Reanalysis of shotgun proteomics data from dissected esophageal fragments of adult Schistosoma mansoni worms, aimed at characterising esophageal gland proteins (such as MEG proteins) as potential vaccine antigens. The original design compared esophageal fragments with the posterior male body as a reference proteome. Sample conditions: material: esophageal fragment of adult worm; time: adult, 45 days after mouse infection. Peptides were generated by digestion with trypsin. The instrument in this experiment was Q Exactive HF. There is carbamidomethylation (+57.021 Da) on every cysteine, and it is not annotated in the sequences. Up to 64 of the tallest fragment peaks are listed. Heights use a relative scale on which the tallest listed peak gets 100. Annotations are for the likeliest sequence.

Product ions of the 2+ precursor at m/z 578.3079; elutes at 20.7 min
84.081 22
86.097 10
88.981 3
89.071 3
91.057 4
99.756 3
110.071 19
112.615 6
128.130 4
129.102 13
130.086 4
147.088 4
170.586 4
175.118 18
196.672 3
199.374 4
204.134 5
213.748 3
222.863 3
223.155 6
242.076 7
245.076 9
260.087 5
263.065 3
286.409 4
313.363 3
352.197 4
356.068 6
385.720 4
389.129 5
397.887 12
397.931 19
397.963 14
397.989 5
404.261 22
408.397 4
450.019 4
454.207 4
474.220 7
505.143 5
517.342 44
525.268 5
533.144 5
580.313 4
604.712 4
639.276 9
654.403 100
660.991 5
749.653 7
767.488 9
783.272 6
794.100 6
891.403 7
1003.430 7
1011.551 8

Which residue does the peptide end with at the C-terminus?
R, arginine.

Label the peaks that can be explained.
m/z 175.118: y1 +R
m/z 404.261: y3 +TK
m/z 517.342: y4 +I
m/z 654.403: y5 +H
m/z 767.488: y6 +I
m/z 1011.551: y8 +DE
m/z 260.087: b3 +GSD
m/z 389.129: b4 +E
m/z 639.276: b6 +IH
m/z 242.076: b3-H2O
m/z 245.076: DE internal
m/z 352.197: HIT internal
m/z 84.081: imm(K-NH3)
m/z 86.097: imm(L/I)
m/z 110.071: imm(H)

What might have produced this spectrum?
GSDEIHITKR
Reliability: secure

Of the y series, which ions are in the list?
y1, y3, y4, y5, y6 and y8.

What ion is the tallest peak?
The m/z 654.403 peak is y5, meaning the last 5 residues (HITKR), charge 1+.

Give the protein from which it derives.
14-3-3 epsilon 2 (Q95W36), residues 76 to 85.

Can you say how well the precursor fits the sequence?
The m/z should be 578.3095 in theory, so the error is -2.7 ppm.